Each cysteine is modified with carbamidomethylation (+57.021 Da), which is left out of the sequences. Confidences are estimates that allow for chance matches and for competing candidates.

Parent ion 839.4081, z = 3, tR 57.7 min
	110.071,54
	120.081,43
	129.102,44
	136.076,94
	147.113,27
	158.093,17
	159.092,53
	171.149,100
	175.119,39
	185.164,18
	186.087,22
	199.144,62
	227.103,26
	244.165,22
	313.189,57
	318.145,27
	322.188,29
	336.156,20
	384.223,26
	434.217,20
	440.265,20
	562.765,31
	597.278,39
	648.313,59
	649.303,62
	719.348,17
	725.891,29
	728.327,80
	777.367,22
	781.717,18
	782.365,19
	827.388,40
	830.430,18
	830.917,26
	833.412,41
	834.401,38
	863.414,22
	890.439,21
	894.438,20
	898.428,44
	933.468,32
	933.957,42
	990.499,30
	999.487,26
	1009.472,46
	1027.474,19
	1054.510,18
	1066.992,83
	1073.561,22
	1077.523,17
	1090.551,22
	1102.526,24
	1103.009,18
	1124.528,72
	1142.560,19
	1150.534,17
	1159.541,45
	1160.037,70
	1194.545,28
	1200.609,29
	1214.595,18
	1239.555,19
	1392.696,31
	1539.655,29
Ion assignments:
y1 +R 175.119
y3 +VC 434.217
y4 +Y 597.278
y5 +M 728.327
y6 +V 827.388
y7 +A 898.428
y8 +E 1027.474
y9 +P 1124.528
y9(2+) 562.765
y10 +D 1239.555
y13 +NAD 1539.655
y18(2+) 1066.992
y19(2+) +A 1102.526
y20(2+) +N 1159.541
b2 +VV 199.144
b3 +N 313.189
b4 +A 384.223
b13 1392.696
y1-NH3 158.093
y8-H2O 1009.472
y20-H2O(2+) 1150.534
a2 171.149
precursor-H2O(3+) 833.412
internal NA 186.087
internal PE 227.103
immonium H 110.071
immonium F 120.081
immonium Y 136.076
y20(2+) isotope 1160.037
Candidates, best first:
  VVNAPIFHVNADDPEAVMYVCR 99%
Elemental formula: C111H170N30O33S2
Calculated mass: 2515.1988 Da
Precursor mass error: +1.5 ppm
Matched intensity: 58%
Bond coverage: 13 of 21

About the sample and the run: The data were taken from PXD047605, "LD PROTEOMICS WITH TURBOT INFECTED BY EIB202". The sample comes from Scophthalmus maximus. The sample: material: liver lipid droplets; time: 48 hours post-injection; treatment: PBS injection (control). Protein cleavage by trypsin. The measurements used Q Exactive HF as the mass spectrometer and HCD for fragmentation.